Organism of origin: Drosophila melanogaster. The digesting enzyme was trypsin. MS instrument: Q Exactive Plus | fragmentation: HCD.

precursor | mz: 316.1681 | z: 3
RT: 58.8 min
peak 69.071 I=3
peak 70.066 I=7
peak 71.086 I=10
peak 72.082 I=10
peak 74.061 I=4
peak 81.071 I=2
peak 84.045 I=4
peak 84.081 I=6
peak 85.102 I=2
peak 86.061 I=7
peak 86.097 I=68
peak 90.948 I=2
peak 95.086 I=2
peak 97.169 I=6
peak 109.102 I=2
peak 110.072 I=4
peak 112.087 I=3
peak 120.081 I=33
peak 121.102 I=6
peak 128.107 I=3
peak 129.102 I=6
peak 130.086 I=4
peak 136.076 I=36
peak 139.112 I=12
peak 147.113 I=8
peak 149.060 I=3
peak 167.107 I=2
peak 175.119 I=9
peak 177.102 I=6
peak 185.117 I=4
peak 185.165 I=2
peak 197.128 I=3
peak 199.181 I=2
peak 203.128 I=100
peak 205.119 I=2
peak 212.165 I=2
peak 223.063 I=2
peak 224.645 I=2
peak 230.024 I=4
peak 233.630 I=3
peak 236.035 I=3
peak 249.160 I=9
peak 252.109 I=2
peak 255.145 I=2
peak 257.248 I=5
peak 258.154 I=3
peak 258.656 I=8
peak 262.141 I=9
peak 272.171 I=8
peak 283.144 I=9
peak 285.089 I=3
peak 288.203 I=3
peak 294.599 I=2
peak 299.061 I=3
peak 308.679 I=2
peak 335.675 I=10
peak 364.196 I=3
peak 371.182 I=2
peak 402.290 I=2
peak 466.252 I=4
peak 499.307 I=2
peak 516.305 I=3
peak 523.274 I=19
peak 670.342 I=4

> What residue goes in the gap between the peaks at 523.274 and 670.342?
Peak-to-peak difference 147.068; matches phenylalanine (F), residue mass 147.068.

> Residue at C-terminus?
Arginine, i.e. R.

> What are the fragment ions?
175.119: y1 +R; 272.171: y2 +P; 205.119: y3++ +H; 466.252: y4 +G; 233.630: y4++; 523.274: y5 +G; 262.141: y5++; 670.342: y6 +F; 335.675: y6++; 255.145: y2-NH3; 249.160: a2; 252.109: internal GGH; 70.066: P immonium; 86.097: L/I immonium; 110.072: H immonium; 112.087: R-NH3 immonium; 120.081: F immonium; 136.076: Y immonium

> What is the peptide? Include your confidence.
1. LYFGGHPR (firm)

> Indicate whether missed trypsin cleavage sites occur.
None present.

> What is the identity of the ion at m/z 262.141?
At m/z 262.141: y5++, corresponding to the last 5 residues (GGHPR), charge 2+.

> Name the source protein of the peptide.
Laminin subunit alpha (LanA, Q00174), residues 3000 to 3007; the same sequence is also encoded elsewhere (other genes: 1).

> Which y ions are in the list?
y1, y2, y3, y4, y5 and y6.